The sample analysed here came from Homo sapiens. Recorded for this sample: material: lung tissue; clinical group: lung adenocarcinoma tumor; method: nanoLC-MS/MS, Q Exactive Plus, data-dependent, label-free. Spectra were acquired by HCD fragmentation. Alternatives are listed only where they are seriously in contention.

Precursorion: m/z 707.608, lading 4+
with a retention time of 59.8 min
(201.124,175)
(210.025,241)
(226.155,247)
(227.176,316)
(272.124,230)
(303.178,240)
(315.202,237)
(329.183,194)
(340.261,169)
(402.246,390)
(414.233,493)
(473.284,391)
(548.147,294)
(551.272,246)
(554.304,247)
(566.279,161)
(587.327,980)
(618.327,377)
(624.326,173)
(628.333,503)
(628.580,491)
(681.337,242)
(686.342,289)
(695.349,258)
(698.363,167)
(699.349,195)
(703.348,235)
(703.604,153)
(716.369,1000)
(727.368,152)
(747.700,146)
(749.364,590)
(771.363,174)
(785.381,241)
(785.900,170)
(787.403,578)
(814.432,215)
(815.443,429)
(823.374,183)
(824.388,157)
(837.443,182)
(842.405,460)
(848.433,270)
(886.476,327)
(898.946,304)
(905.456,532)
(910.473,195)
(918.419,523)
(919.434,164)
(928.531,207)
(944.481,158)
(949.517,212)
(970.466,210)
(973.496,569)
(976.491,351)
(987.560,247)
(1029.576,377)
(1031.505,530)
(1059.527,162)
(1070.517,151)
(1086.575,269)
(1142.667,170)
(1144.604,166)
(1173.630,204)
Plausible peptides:
  SDDPKVEFLLNAHSSKDEVQ(deam)NAVQR, probability 85%
  SDDPKVEFLLNAHSSKDEVQN(deam)AVQR, probability 5%
The peaks do not settle the modification site.
Modified residues: deamidation on Q20
Formula: C120H191N35O44
Backbone bonds with an ion: 15 of 24
Organism: Homo sapiens
Neutral mass: 2826.403 Da
Peak assignments for the first candidate: 716.37: y6, 587.33: y5, 1031.51: b9, 918.42: b8, 628.33: y22^4+, 628.58: y22^4+ isotope, 842.41: y15^2+, 815.44: y7, 473.28: y4, 402.25: y3, 898.95: y16^2+, 686.34: y18^3+, 681.34: y12^2+, 785.38: y14^2+, 303.18: y2, 703.35: parent-NH3^4+, 272.12: b5^2+, 699.35: y6-NH3, 837.44: y22^3+, 771.36: b7, 1144.60: b10, 944.48: y8, 703.60: parent-NH3^4+ isotope, 747.70: b20^3+